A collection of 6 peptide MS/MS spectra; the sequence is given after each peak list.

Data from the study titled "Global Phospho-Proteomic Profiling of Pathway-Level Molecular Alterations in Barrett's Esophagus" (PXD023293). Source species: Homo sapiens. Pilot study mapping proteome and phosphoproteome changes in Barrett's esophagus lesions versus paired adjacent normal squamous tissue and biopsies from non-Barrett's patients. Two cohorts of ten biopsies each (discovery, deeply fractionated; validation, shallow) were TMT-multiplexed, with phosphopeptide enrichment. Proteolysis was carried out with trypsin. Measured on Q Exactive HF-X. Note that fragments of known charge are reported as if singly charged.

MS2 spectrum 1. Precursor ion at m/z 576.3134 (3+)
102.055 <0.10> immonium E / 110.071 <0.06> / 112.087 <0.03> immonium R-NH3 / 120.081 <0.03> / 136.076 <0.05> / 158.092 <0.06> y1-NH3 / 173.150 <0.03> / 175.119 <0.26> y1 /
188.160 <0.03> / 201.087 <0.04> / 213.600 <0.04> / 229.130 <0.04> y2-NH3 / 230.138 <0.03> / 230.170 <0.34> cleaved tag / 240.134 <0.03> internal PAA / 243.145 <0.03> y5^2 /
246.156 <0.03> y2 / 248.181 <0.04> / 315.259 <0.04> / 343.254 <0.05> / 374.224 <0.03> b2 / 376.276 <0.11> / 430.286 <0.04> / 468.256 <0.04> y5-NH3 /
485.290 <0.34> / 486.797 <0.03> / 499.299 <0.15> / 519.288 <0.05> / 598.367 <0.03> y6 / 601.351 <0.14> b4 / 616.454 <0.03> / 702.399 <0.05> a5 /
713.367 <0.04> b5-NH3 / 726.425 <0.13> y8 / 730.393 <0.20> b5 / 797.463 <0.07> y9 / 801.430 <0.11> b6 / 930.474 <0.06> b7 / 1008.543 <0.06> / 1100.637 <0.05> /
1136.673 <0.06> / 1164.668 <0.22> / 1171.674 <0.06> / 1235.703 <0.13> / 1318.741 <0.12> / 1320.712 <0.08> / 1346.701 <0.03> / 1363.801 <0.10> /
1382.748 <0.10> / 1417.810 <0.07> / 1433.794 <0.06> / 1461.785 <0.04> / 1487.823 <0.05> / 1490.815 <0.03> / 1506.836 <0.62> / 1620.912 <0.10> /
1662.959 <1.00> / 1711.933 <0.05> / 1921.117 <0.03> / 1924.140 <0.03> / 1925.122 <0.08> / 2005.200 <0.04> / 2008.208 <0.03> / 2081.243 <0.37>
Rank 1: (+229.16)-GSLNEAEAGALPAAAR
Match probability: 0.99
Alternative assignments: -

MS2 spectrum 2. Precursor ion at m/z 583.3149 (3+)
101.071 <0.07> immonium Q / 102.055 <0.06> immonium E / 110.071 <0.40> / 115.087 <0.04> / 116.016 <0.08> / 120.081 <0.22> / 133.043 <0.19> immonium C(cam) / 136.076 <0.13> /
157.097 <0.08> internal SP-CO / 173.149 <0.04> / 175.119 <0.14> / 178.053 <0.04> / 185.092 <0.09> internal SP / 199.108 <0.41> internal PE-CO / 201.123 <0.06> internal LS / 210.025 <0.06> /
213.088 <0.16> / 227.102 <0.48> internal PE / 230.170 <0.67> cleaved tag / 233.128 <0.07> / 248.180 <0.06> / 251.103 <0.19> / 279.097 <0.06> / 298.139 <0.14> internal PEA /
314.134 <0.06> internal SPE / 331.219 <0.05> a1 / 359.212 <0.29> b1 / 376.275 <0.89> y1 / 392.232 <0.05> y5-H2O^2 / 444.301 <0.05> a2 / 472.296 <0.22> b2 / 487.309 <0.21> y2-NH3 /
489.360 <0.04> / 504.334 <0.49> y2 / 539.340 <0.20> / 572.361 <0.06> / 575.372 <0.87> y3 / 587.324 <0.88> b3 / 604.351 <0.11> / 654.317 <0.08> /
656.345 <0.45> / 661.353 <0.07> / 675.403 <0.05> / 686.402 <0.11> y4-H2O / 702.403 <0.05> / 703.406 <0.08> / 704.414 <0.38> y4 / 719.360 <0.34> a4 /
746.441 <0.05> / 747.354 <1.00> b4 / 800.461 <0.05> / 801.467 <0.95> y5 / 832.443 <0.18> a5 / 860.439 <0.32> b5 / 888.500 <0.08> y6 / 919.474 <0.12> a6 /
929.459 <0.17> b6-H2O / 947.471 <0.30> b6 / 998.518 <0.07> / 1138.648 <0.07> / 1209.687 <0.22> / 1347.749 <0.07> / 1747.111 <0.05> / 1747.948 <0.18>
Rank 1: (+229.16)-EIDC(+57.02)LSPEAQK(+229.16)
Match probability: 0.99
Alternative assignments: -

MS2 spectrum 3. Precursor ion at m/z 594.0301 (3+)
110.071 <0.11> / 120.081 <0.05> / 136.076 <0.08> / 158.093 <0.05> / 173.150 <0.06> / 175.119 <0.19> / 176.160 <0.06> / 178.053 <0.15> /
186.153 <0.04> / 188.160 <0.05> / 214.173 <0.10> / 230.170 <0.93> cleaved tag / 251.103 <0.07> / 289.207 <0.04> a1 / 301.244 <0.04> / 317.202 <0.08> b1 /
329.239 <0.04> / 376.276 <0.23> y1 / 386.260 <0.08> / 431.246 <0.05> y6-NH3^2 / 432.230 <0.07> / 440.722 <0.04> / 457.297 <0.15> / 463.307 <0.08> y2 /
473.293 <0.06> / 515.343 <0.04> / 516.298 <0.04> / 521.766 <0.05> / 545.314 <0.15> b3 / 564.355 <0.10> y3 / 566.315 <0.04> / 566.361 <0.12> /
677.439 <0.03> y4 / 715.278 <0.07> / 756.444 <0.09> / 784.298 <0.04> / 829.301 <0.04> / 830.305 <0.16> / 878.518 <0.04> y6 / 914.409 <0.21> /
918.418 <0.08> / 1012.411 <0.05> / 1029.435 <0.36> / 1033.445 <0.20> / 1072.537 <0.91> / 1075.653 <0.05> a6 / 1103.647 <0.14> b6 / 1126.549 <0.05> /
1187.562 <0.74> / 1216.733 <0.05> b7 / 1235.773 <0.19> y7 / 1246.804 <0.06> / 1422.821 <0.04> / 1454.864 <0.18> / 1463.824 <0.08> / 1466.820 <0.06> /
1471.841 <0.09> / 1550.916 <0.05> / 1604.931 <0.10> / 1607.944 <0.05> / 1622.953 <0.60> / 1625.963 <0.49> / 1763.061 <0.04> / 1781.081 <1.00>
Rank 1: (+229.16)-SIDK(+229.16)SNLTSK(+229.16)
Match probability: 0.90
Alternative assignments: -

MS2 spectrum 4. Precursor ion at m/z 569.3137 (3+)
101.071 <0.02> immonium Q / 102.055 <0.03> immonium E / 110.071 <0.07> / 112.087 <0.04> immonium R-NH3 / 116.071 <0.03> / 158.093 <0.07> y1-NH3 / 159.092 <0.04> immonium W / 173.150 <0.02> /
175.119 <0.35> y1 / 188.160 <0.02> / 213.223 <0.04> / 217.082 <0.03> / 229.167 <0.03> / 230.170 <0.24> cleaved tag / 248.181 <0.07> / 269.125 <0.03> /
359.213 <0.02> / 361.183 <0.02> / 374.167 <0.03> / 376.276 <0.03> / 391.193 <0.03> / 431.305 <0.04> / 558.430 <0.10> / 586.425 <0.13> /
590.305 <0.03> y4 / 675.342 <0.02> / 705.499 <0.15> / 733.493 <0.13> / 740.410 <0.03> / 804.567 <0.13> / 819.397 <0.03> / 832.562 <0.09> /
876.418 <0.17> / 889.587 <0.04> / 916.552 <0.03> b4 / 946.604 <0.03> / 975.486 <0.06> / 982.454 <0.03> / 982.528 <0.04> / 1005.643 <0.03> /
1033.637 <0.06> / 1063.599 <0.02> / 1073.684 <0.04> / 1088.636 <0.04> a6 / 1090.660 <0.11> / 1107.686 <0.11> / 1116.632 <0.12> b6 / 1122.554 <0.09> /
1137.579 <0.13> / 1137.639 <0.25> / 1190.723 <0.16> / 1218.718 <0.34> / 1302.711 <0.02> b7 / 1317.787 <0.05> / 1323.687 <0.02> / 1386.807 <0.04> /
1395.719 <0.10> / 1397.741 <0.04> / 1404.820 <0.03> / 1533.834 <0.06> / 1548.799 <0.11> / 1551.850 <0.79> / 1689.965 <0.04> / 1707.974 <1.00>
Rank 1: (+229.16)-AK(+229.16)EEAEWQTR
Match probability: 0.90
Alternative assignments: -

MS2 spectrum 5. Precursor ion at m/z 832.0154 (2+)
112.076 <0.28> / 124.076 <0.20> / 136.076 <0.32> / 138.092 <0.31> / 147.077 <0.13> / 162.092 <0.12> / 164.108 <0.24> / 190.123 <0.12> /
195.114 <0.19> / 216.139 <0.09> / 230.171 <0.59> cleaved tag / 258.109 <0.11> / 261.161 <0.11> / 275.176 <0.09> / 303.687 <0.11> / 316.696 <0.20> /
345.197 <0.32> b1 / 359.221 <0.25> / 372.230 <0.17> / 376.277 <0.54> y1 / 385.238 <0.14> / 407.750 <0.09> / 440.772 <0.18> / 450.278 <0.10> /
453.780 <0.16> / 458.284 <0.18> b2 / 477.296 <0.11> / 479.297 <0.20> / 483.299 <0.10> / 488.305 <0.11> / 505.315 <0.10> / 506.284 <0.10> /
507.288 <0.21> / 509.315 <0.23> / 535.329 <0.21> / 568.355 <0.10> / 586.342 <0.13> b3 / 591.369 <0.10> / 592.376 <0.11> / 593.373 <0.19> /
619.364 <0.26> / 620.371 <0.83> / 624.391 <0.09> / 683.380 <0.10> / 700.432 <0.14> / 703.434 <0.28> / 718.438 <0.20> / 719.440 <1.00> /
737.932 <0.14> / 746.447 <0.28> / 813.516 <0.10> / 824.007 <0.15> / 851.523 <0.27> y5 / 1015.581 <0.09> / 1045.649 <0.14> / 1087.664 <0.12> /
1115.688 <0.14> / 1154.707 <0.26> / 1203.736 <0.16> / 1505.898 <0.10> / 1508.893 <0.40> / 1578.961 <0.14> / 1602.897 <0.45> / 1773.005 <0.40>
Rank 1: (+229.16)-DLQLLSQFLK(+229.16)
Match probability: 0.90
Alternative assignments: -

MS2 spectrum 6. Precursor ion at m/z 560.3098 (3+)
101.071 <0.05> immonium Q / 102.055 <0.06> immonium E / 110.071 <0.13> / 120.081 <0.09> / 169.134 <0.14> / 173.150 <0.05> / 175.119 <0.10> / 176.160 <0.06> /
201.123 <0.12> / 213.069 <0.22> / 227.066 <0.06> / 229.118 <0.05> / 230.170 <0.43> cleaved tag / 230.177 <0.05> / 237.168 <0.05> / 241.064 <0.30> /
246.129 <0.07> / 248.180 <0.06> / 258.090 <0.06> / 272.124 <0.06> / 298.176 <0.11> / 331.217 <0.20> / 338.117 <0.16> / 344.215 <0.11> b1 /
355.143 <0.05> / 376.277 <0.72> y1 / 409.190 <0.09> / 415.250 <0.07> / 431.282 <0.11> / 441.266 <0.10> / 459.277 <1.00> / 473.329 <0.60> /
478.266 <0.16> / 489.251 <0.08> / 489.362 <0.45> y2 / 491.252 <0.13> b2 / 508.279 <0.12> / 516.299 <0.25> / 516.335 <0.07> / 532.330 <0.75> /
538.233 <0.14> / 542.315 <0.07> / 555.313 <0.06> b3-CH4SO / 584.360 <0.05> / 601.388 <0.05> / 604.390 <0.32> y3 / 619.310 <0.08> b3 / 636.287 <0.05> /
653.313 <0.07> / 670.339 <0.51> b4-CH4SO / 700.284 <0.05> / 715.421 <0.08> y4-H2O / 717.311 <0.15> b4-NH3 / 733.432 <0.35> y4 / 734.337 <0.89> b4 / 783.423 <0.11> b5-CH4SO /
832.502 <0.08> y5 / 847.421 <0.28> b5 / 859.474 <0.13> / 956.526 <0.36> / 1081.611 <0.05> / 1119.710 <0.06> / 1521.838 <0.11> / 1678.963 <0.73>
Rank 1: (+229.16)-NM(+15.99)QDLVEDLK(+229.16)
Match probability: 0.99
Alternative assignments: -